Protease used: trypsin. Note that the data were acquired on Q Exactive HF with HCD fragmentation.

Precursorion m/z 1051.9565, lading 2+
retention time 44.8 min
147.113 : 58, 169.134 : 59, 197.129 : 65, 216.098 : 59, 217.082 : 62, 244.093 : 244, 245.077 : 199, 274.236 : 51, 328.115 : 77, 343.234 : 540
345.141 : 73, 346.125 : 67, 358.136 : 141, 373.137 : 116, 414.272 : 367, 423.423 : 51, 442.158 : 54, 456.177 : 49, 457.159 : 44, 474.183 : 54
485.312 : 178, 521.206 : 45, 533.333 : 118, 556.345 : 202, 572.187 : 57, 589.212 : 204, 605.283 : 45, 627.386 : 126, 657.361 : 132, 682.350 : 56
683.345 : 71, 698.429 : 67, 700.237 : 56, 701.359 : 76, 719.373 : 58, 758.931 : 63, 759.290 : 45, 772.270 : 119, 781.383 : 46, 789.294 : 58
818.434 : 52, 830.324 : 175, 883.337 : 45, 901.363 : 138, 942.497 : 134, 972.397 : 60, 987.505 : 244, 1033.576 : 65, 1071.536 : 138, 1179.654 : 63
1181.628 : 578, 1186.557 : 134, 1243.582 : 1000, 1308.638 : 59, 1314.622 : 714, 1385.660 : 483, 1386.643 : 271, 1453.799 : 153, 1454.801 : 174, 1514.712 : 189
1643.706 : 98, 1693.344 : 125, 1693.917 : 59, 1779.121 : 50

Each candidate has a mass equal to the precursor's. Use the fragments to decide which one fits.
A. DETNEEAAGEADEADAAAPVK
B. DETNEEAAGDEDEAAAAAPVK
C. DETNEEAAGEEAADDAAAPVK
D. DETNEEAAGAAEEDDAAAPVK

Answer: B
Tally of matched b and y ions: 14 for A, 18 for B, 14 for C and 14 for D.

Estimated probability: 99%
Fragment annotation:
y1 147.113
y3 343.234
y4 414.272
y5 485.312
y6 556.345
y7 627.386
y8 698.429
y10 942.497
y11 1071.536
y12 1186.557
y13 1243.582
y14 1314.622
y15 1385.660
y16 1514.712
b2 245.077
b3 346.125
b5 589.212
b7 789.294
b3-H2O 328.115
b4-H2O 442.158
b5-NH3 572.187
b6-H2O 700.237
b7-NH3 772.270
a2 217.082
PV-CO internal 169.134
PV internal 197.129
TN internal 216.098
NE internal 244.093
ETN internal 345.141
NEE internal 373.137
ETNE internal 474.183